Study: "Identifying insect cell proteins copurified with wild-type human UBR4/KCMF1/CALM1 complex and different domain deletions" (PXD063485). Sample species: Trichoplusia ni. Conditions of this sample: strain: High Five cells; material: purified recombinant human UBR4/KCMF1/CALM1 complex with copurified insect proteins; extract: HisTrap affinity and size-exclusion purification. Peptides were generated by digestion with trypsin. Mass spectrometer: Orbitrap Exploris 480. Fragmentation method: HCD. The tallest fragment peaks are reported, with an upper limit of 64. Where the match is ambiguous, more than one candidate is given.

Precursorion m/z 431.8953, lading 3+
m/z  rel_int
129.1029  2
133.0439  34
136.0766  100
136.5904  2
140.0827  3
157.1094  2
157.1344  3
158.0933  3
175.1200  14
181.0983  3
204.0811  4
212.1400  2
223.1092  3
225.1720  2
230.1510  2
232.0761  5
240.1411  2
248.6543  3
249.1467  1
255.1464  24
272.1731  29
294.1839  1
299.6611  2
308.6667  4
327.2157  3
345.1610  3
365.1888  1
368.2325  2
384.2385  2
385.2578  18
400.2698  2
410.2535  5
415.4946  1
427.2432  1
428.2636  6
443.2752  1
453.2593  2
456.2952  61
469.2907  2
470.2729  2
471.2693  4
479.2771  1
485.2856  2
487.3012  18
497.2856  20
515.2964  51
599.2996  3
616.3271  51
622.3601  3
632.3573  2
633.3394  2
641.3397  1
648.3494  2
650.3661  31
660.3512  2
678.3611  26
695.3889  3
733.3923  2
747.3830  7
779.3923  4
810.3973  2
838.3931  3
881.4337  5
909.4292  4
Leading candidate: RLGTSYC(+57.02)ALPR 0.99
Precursor error: -1.4 ppm | Matched intensity: 89% | Stretches of unproven order: R1-G3
Marked peaks:
mz,ion
136.0766,imm Y
456.2952,y4
515.2964,b5
616.3271,y5
133.0439,imm C(cam)
650.3661,a6
272.1731,y2
678.3611,b6
255.1464,y2-NH3
497.2856,b5-H2O
385.2578,y3
487.3012,a5
175.1200,y1
428.2636,b4
410.2535,b4-H2O
232.0761,int C(+57.02)A
881.4337,a8
204.0811,int C(+57.02)A-CO
308.6667,y5(2+)
909.4292,b8
779.3923,y6
599.2996,y5-NH3
838.3931,b7
345.1610,int C(+57.02)AL
158.0933,y1-NH3
327.2157,b3
810.3973,a7
400.2698,a4
660.3512,b6-H2O
136.5904,y2(2+)
368.2325,y3-NH3
157.1094,y1-H2O
249.1467,b5-H2O(2+)